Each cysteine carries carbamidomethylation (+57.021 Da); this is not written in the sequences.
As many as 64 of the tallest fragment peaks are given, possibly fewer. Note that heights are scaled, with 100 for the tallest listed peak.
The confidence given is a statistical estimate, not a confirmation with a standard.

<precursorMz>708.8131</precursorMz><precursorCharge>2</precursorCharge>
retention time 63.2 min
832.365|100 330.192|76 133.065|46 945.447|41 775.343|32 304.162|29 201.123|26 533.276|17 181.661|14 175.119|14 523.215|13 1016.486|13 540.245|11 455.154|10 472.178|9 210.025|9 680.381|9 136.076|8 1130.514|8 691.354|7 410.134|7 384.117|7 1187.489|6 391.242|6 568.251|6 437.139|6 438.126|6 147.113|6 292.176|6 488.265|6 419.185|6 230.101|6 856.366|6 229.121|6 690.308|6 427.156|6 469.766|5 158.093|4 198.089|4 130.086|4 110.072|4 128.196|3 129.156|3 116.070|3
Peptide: GNDNALGPCVDER
Posterior probability: 99%
Also possible: none close
Elemental formula: C55H89N19O23S | Precursor error: +1.2 ppm | Matched intensity: 44% | Bond coverage: 8 of 12 | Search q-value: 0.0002 | Protein: N-acetylmuramoyl-L-alanine amidase Rv3717 (Rv3717, I6Y4D2) | Measured neutral mass: 1415.612 Da
Ions assigned: 158.093 -> y(1)-NH3 | 175.119 -> y(1) | 304.162 -> y(2) | 384.117 -> b(4)-NH3 | 419.185 -> y(3) | 455.154 -> b(5)-NH3 | 472.178 -> b(5) | 775.343 -> y(6) | 832.365 -> y(7) | 945.447 -> y(8) | 1016.486 -> y(9) | 1130.514 -> y(10)

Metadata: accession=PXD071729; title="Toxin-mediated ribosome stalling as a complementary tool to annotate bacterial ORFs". The material is from Mycobacterium tuberculosis H37Rv. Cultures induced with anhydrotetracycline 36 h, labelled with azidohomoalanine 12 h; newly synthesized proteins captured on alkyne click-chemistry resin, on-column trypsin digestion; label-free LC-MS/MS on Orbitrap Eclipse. For digestion, trypsin was used. What were the spectra measured on? Orbitrap Eclipse.